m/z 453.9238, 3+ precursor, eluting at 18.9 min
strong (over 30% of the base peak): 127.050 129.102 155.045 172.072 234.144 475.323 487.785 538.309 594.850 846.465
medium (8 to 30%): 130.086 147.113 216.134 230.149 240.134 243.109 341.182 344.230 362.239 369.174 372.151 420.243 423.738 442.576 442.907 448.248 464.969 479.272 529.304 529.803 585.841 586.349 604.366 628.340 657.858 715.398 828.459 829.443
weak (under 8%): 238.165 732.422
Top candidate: GNLTKNQEIKSK
Posterior probability: 0.99
Modified residues: none
Theoretical neutral mass: 1358.7518 Da
Explained intensity: 86%
Bond coverage: 10 of 11
Protein match: Musculoskeletal embryonic nuclear protein 1 (MUSTN1, Q8IVN3)
Protein's organism: Homo sapiens
Order taken from the database: G1-N2
Peak identities: y1-H2O (129.102), y1-NH3 (130.086), y1 (147.113), b2-NH3 (155.045), b2 (172.072), y2-H2O (216.134), int TK (230.149), y2 (234.144), y4^2 (238.165), int NQ (243.109), y3-H2O (344.230), y3 (362.239), b4-NH3 (369.174), int NQE (372.151), y7^2 (423.738), precursor-NH3^3 (448.248), y4 (475.323), y8-NH3^2 (479.272), y8^2 (487.785), y9-H2O^2 (529.304), y9-H2O^2 13C (529.803), y9^2 (538.309), y10-H2O^2 (585.841), y5-H2O (586.349), y10^2 (594.850), y5 (604.366), b6 (628.340), y6-NH3 (715.398), y6 (732.422), y7-H2O (828.459), y7-NH3 (829.443), y7 (846.465)

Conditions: Organism of origin: Homo sapiens. Protease for the digest: trypsin. Frag. method: HCD.